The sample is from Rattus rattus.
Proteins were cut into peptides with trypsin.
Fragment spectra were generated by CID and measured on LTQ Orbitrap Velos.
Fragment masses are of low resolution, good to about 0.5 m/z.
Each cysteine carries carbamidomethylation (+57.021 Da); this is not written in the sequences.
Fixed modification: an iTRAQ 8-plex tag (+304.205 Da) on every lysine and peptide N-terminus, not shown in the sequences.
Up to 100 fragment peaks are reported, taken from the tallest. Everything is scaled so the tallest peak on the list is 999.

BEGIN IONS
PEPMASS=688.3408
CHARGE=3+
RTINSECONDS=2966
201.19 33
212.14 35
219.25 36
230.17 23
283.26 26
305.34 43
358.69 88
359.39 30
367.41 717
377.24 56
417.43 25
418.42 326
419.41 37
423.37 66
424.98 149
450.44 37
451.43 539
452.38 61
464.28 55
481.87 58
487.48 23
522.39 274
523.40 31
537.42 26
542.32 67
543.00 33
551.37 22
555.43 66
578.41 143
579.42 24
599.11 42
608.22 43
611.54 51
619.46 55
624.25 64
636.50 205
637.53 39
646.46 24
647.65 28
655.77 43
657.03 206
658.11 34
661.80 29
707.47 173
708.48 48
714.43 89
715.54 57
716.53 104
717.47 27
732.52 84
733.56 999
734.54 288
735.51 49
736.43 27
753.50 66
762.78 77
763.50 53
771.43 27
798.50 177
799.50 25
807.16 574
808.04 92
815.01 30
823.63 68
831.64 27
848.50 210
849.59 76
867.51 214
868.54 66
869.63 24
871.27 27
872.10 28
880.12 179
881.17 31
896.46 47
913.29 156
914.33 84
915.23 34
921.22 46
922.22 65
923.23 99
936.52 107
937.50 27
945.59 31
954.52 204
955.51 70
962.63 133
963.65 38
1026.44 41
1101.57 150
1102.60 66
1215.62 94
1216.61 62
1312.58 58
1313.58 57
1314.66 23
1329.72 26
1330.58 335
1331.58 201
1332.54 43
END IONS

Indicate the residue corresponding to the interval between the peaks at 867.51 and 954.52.
Observed 87.01, residue mass 87.03, matched to serine (S).

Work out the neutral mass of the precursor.
2062.001 Da, the result of (m/z minus 1.00728) times 3.

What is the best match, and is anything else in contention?
LCECSFNDPNAK 99%

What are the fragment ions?
367.41,y4^2+
418.42,b1
419.41,b1 isotope
424.98,y5^2+
451.43,y1
452.38,y1 isotope
481.87,y6^2+
522.39,y2
523.40,y2 isotope
551.37,b6^2+
555.43,y7^2+
578.41,b2
579.42,b2 isotope
619.46,y3-17
636.50,y3
637.53,y3 isotope
657.03,b8-18^2+
707.47,b3
708.48,b3 isotope
714.43,b9^2+
716.53,y4-17
717.47,y4-17 isotope
733.56,y4
734.54,y4 isotope
771.43,b10^2+
807.16,b11^2+
823.63,y11^2+
848.50,y5
849.59,y5 isotope
867.51,b4
868.54,b4 isotope
936.52,b5-18
937.50,b5-18 isotope
954.52,b5
955.51,b5 isotope
962.63,y6
963.65,y6 isotope
1101.57,b6
1102.60,b6 isotope
1215.62,b7
1216.61,b7 isotope
1330.58,b8
1331.58,b8 isotope

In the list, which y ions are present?
y1, y2, y3, y4, y5, y6, y7 and y11.